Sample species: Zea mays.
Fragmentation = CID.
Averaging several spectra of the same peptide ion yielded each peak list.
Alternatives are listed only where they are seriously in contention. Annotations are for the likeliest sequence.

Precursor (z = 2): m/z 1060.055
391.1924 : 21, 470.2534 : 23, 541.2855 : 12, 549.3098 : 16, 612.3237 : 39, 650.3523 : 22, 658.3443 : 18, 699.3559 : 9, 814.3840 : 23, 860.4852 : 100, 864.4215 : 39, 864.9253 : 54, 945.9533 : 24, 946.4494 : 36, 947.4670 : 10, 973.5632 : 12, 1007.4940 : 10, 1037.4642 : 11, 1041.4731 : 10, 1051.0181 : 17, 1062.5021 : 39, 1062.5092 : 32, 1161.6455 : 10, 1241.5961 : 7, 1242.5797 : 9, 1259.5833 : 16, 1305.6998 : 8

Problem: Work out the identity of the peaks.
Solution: y5 = 549.3098 | y6 = 650.3523 | y8 = 860.4852 | y9 = 973.5632 | y11 = 1161.6455 | y13 = 1305.6998 | b4 = 470.2534 | b5 = 541.2855 | b6 = 612.3237 | b7 = 699.3559 | b8 = 814.3840 | b13 = 1259.5833 | b11-H2O = 1041.4731 | b13-H2O = 1241.5961 | b13-NH3 = 1242.5797 | p-H2O^2+ = 1051.0181

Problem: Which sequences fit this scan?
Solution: LQVEAASDGSTSLPITGLGFR
Estimated confidence: 99%

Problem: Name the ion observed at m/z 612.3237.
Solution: m/z 612.3237 is assigned as b6, that is, the first 6 residues (LQVEAA), charge 1+.

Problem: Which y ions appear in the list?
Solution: y5, y6, y8, y9, y11 and y13.

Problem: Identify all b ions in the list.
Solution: b4, b5, b6, b7, b8 and b13.

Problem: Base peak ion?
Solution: The signal at m/z 860.4852 is annotated y8: the last 8 residues (PITGLGFR), charge 1+.